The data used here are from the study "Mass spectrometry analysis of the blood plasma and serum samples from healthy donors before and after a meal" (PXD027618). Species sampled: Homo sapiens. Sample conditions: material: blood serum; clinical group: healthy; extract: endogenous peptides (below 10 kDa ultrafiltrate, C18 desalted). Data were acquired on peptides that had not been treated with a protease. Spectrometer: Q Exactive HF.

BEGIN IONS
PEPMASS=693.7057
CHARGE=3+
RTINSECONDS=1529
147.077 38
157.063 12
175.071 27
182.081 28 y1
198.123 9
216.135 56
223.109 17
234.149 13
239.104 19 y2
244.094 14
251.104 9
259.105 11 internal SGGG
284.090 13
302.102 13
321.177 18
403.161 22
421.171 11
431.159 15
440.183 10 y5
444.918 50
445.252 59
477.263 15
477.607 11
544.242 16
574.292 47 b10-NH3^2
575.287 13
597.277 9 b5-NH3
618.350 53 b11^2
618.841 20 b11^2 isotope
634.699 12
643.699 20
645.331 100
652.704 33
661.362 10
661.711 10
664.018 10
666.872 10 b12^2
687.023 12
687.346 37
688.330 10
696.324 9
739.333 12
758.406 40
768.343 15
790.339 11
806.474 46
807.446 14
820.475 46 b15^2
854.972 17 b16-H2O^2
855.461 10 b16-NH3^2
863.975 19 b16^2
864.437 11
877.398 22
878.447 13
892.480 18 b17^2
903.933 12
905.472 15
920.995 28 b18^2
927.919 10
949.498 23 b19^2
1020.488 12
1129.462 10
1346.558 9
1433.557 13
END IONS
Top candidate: KREEAPSLRPAPPPISGGGY
Estimated confidence: 90%
Modifications: none; Elemental formula: C92H147N27O28; Bond coverage: 7 of 19; Source protein: Fibrinogen beta chain (FGB, P02675); Location: 52-71; Organism: Homo sapiens